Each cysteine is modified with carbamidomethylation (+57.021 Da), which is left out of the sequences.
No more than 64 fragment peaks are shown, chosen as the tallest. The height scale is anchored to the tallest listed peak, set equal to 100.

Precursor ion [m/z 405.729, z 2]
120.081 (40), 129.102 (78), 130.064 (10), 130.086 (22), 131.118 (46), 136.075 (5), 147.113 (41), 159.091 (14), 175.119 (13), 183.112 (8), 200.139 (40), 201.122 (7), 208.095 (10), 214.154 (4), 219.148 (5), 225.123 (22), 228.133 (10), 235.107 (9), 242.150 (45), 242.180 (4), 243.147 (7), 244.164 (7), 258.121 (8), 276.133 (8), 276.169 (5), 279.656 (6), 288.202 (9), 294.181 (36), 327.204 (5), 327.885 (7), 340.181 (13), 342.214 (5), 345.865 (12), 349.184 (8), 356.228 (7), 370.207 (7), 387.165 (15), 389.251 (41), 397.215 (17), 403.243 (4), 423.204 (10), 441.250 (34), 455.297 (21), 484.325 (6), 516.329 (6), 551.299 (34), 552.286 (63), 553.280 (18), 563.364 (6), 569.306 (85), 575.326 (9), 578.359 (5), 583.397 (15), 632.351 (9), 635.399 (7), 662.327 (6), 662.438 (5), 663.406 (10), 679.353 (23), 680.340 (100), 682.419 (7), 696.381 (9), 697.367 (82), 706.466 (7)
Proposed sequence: LQQFFK
Certainty: 99%
Modifications: none
Backbone bonds with an ion: 5 of 5
Precursor neutral mass: 809.443 Da
Fragment annotation:
| m/z | ion |
|---|---|
| 680.340 | y5-NH3 |
| 569.306 | y4 |
| 697.367 | y5 |
| 129.102 | y1-H2O |
| 552.286 | y4-NH3 |
| 242.150 | b2 |
| 147.113 | y1 |
| 120.081 | immonium F |
| 294.181 | y2 |
| 441.250 | y3 |
| 551.299 | y4-H2O |
| 130.086 | y1-NH3 |
| 225.123 | b2-NH3 |
| 397.215 | parent-NH3 2+ |
| 423.204 | int. QFF |
| 276.133 | int. QF |
| 349.184 | y5 2+ |
| 370.207 | b3 |
| 342.214 | a3 |
| 276.169 | y2-H2O |
| 214.154 | a2 |

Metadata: The sample: run type: standard. Acquired with HCD fragmentation. Origin: chemical peptide synthesis.